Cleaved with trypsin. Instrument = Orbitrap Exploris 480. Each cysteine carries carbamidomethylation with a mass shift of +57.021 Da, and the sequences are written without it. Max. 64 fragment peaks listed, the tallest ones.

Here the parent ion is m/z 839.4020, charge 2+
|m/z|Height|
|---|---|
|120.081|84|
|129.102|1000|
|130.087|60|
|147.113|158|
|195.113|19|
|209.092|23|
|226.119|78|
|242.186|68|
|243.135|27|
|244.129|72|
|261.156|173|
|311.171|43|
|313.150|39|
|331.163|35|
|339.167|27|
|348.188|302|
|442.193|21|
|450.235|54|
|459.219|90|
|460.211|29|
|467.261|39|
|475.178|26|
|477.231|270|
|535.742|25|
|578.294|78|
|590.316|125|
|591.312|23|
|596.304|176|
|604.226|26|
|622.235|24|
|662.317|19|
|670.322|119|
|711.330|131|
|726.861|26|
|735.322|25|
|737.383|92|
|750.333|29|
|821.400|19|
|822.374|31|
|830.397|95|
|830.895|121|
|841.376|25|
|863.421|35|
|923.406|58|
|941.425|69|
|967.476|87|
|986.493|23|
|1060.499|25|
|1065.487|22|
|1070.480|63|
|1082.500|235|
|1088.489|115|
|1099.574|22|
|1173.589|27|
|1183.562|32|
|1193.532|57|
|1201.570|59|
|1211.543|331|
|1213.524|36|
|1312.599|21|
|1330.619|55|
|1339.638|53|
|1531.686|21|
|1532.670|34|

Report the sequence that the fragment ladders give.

Precursor m/z 839.4020 at 2+ works out to 1676.789 Da neutral mass.

Stepping through the y ions from the C-terminus, beginning from water plus a proton (19.018):
y1 147.113: +128.095 = K
y2 261.156: +114.043 = N
y3 348.188: +87.032 = S
y4 477.231: +129.043 = E
y5 590.316: +113.085 = L/I
y6 737.383: +147.067 = F
y8 967.476: +230.093 = perhaps E + T, or M + V (order unknown)
y9 1082.500: +115.024 = D
y10 1211.543: +129.043 = E
y11 1339.638: +128.095 = K
Difference between MH+ and the last y ion: 338.16 = an unread stretch

b ions: N-terminus first, starting mass one proton (1.007):
b 339.167: +338.160 = an unread stretch
b 467.261: +128.094 = K
b 596.304: +129.043 = E
b 711.330: +115.026 = D
b 941.425: +230.095 = perhaps E + T, or M + V (order unknown)
b 1088.489: +147.064 = F
b 1201.570: +113.081 = L/I
b 1330.619: +129.049 = E
b 1531.686: +201.067 = perhaps N + S (order unknown)
Beyond the last b ion, up to the whole peptide (MH+, less water): 128.10 = K

Putting the steps together: <gap 338.160>KED<gap 230.095>FLESNK. This is not a full sequence. Any L could be I.

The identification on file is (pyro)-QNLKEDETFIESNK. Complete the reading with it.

338.160 Da is (pyro)-QNL, whose residues add up to 338.159.
230.095 Da is ET, whose residues add up to 230.090.
Peptide mass: 1676.789 Da (calculated).

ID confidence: almost certain, 99%
Peak identities:
147.113,y(1)
261.156,y(2)
348.188,y(3)
477.231,y(4)
590.316,y(5)
737.383,y(6)
967.476,y(8)
1082.500,y(9)
1211.543,y(10)
1339.638,y(11)
670.322,y(11) 2+
726.861,y(12) 2+
339.167,b(3)
467.261,b(4)
596.304,b(5)
711.330,b(6)
941.425,b(8)
1088.489,b(9)
1201.570,b(10)
1330.619,b(11)
1531.686,b(13)
129.102,y(1)-H2O
130.087,y(1)-NH3
244.129,y(2)-NH3
331.163,y(3)-NH3
459.219,y(4)-H2O
821.400,y(7)-NH3
1193.532,y(10)-H2O
450.235,b(4)-NH3
578.294,b(5)-H2O
923.406,b(8)-H2O
1070.480,b(9)-H2O
535.742,b(9)-H2O 2+
1183.562,b(10)-H2O
1312.599,b(11)-H2O
311.171,a(3)
1060.499,a(9)
830.397,prec-H2O 2+
830.895,prec-NH3 2+
242.186,int LK
243.135,int IE
120.081,imm. F